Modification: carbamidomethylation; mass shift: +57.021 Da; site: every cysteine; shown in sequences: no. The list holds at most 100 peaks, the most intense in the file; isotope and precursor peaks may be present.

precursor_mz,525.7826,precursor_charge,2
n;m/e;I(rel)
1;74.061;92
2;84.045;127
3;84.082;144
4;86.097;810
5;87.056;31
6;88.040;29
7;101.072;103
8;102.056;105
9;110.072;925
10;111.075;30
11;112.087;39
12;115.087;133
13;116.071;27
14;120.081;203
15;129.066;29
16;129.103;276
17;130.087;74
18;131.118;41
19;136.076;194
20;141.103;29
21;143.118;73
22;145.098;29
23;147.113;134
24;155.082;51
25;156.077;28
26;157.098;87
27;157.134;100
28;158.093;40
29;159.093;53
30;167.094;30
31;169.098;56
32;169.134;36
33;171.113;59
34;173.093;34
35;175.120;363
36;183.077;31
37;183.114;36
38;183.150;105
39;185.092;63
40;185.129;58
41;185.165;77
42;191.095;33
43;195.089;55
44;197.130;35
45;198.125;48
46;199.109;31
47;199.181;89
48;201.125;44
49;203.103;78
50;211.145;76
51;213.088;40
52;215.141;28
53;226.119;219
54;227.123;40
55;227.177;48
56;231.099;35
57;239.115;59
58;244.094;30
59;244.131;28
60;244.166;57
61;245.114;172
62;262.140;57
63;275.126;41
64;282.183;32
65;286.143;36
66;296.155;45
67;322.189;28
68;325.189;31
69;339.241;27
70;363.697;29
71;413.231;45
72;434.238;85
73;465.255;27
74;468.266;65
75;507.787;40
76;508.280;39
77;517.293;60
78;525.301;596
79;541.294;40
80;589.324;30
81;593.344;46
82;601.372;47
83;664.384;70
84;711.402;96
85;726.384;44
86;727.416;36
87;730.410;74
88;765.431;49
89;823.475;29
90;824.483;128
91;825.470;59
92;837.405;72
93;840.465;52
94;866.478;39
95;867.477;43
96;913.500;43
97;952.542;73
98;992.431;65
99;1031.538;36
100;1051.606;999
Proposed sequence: SPTTAFALSR (low, 45%)
What each peak is: 175.120 -> y1, 593.344 -> y5, 664.384 -> y6, 765.431 -> y7, 866.478 -> y8, 185.092 -> b2, 286.143 -> b3, 158.093 -> y1-17, 157.098 -> a2, 74.061 -> imm(T), 86.097 -> imm(L/I), 112.087 -> imm(R-17), 120.081 -> imm(F), 867.477 -> y8+i

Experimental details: Sampled organism(s): Streptomyces rimosus subsp. rimosus. The peptides come from proteins digested with trypsin. Acquisition instrument: Q Exactive HF. These are deconvoluted peaks, so an ion of higher charge, the precursor included, can appear at its 1+ m/z.